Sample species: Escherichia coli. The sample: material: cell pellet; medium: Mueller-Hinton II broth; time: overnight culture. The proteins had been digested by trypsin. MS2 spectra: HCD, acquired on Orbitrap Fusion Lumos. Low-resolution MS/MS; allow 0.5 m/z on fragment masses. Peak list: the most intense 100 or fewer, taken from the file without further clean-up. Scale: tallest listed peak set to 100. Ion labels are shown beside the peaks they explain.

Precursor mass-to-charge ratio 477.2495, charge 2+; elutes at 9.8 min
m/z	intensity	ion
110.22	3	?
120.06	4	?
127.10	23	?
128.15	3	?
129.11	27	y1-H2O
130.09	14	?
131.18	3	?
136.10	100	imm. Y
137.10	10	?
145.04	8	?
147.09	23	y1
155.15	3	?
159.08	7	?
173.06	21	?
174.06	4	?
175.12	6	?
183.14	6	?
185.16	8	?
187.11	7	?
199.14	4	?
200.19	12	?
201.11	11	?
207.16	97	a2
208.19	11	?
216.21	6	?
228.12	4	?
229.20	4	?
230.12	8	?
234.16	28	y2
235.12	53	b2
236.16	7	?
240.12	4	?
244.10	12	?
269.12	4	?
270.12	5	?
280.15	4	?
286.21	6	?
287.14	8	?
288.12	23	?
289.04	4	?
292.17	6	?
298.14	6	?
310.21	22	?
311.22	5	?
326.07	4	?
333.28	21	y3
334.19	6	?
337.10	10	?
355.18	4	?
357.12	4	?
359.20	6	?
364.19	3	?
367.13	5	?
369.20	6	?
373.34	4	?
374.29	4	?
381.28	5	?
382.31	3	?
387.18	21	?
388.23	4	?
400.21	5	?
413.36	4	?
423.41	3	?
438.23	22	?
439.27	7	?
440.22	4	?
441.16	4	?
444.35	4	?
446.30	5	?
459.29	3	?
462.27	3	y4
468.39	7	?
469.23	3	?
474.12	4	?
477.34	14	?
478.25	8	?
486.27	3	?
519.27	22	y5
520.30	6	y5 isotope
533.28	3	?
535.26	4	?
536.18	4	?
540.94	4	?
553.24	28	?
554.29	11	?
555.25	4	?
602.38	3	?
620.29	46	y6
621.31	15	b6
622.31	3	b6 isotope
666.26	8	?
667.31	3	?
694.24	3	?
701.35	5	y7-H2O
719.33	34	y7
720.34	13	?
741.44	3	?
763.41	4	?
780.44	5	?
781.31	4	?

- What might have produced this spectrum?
  1) AYVTGEVSK | 99%

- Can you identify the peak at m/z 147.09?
  For m/z 147.09, the assignment is y1: the last residue (K), charge 1+.

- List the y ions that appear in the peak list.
  y1, y2, y3, y4, y5, y6 and y7.

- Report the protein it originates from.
  Putative polysaccharide export protein GfcE (gfcE, P0A933), residues 173 to 181.

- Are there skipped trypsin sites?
  It has none.